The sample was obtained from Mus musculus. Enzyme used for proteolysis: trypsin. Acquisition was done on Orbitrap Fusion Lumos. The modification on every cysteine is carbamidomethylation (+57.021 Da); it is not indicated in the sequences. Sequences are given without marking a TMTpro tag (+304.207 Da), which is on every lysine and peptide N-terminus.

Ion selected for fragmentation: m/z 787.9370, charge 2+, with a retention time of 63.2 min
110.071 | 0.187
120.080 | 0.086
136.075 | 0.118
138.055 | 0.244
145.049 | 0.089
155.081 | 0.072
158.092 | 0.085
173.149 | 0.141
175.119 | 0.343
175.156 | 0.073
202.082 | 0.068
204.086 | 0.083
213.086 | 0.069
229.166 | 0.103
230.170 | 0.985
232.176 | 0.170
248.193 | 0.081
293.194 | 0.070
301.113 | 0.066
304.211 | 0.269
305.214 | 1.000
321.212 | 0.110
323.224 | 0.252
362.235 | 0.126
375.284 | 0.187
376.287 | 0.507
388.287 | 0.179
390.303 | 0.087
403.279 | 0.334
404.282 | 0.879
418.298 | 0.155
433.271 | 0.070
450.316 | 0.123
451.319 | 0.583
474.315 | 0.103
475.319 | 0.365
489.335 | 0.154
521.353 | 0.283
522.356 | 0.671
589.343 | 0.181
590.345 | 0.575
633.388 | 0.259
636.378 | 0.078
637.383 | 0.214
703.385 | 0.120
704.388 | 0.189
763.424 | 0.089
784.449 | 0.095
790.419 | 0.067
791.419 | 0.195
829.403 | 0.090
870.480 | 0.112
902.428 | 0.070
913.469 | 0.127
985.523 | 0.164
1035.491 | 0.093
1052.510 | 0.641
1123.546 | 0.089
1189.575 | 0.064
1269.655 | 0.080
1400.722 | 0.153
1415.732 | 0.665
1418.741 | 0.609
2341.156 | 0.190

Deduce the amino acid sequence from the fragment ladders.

The precursor ion (m/z 787.9370, charge 2+) has a neutral mass of 1573.859 Da.

y ladder, starting at 19.018 for water plus a proton, read from the C-terminus:
y1 451.319: +432.301 = K(+304.21)
y2 522.356: +71.037 = A
y3 637.383: +115.027 = D
y4 784.449: +147.066 = F
y6 985.523: +201.074 = maybe N + S; order not shown
MH+ minus the last y ion: 589.34 = maybe E + R, or V + W, after taking off the terminal +304.21; order not shown

With a proton (1.007) as the starting point, the b ladder from the N-terminus reads:
b1 404.282: +403.275 = V with the terminal +304.21
b2 475.319: +71.037 = A
b3 590.345: +115.026 = D
b4 704.388: +114.043 = N
b5 791.419: +87.031 = S

VADNSFDAK, calculated mass 1573.860 Da, is the peptide that was matched.

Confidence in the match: 99%
Peak identities: 451.32 y1; 522.36 y2; 637.38 y3; 784.45 y4; 985.52 y6; 404.28 b1; 475.32 b2; 590.35 b3; 704.39 b4; 791.42 b5; 376.29 a1; 763.42 a5; 301.11 int. ADN; 120.08 Imm-F; 305.21 intact tag